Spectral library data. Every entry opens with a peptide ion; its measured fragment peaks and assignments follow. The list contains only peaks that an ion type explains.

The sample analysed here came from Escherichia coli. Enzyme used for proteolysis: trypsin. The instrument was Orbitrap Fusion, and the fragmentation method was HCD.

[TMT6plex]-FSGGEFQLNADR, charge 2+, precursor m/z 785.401
120.080: 221 <imm(F)> / 158.092: 159 <y1-NH3> / 175.119: 999 <y1> / 273.119: 106 <y2-NH3> / 276.134: 116 <int(FQ)> / 290.146: 60 <y2>
344.155: 69 <y3-NH3> / 349.249: 217 <a1> / 361.183: 68 <y3> / 377.244: 301 <b1> / 458.199: 104 <y4-NH3> / 464.276: 128 <b2>
475.225: 63 <y4> / 521.298: 78 <b3> / 578.319: 98 <b4> / 588.309: 64 <y5> / 707.361: 667 <b5> / 776.394: 123 <precursor-H2O²⁺>
826.434: 92 <a6> / 854.430: 315 <b6> / 863.436: 239 <y7> / 954.493: 83 <a7> / 982.488: 439 <b7> / 1049.498: 78 <y9>
1095.570: 119 <b8> / 1106.521: 175 <y10> / 1193.553: 524 <y11> / 1209.613: 121 <b9> / 1395.674: 197 <b11>
ID confidence: 0.99

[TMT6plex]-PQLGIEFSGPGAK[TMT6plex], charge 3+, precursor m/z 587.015
120.081: 831 <imm(F)> / 226.118: 113 <int(PGA)> / 301.200: 613 <y4²⁺> / 329.710: 111 <y5²⁺> / 376.281: 874 <y1> / 447.319: 544 <y2>
455.287: 341 <b2> / 504.340: 999 <y3> / 568.371: 180 <b3> / 601.393: 666 <y4> / 625.392: 722 <b4> / 658.414: 286 <y5>
710.484: 122 <a5> / 738.475: 416 <b5> / 867.520: 528 <b6>
ID confidence: 0.99

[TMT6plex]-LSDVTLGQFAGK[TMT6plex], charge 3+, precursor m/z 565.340
120.081: 317 <imm(F)> / 215.139: 66 <int(TL)> / 343.260: 85 <b1> / 376.282: 309 <y1> / 433.303: 999 <y2> / 504.340: 815 <y3>
545.319: 428 <b3> / 644.388: 336 <b4> / 651.407: 327 <y4> / 727.425: 417 <b5-H2O> / 745.435: 595 <b5> / 915.544: 141 <b7>
1043.592: 85 <b8> / 1044.602: 102 <b8 iso1>
ID confidence: 0.99